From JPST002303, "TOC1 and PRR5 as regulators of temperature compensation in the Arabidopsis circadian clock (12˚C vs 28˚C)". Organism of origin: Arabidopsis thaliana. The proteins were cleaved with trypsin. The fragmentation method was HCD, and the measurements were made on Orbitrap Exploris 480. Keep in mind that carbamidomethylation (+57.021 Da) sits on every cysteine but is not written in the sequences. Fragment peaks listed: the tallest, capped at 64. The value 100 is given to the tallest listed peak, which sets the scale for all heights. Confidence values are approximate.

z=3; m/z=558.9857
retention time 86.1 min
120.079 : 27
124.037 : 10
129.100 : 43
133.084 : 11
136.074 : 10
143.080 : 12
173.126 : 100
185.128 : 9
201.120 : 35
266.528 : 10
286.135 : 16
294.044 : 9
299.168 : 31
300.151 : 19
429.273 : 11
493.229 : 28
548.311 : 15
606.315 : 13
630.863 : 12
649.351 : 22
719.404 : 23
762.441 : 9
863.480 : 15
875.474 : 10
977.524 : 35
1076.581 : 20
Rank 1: SLVDALVNTLTGTSKR
Reliability: 90%
Other possibilities: none
Modified residues: none
Precursor error: +2.4 ppm
Matched intensity: 54%
Backbone bonds with an ion: 8 of 15
Observed mass: 1673.935 Da
Peak annotations:
* 173.126 = a_2+
* 201.120 = b_2+
* 286.135 = internal VDA
* 300.151 = internal DAL
* 548.311 = y_5+
* 630.863 = y_12++
* 649.351 = y_6+
* 762.441 = y_7+
* 863.480 = y_8+
* 977.524 = y_9+
* 1076.581 = y_10+